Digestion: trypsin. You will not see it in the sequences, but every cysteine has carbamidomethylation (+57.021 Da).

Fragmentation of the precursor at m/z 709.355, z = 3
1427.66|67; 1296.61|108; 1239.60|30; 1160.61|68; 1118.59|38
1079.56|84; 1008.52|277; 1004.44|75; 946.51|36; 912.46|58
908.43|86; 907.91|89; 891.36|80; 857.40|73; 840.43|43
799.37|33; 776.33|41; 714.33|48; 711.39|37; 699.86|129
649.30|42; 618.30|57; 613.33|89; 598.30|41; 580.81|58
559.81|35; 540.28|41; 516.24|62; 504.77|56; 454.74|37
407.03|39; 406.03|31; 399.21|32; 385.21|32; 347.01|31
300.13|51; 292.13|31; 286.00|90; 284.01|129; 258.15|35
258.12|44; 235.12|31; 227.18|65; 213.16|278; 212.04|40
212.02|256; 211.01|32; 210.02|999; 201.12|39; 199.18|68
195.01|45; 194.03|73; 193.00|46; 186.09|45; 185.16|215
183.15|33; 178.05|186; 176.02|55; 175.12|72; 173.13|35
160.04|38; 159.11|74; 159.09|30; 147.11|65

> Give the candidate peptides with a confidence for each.
VLVTGTGAMGCAPAELAQHSR 0.99

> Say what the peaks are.
y1: 175.12
y3: 399.21
y5: 598.30
y6: 711.39
y7: 840.43
y9: 1008.52
y9++: 504.77
y10: 1079.56
y10++: 540.28
y11: 1239.60
y12: 1296.61
y13: 1427.66
y13++: 714.33
y17++: 857.40
y18++: 907.91
b2: 213.16
a2: 185.16
VTG internal: 258.15

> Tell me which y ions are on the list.
y1, y3, y5, y6, y7, y9, y10, y11, y12, y13, y17 and y18.

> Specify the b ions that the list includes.
b2.

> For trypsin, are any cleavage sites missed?
No missed cleavages.

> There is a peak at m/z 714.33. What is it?
m/z 714.33 is y13++: the last 13 residues (MGCAPAELAQHSR), charge 2+.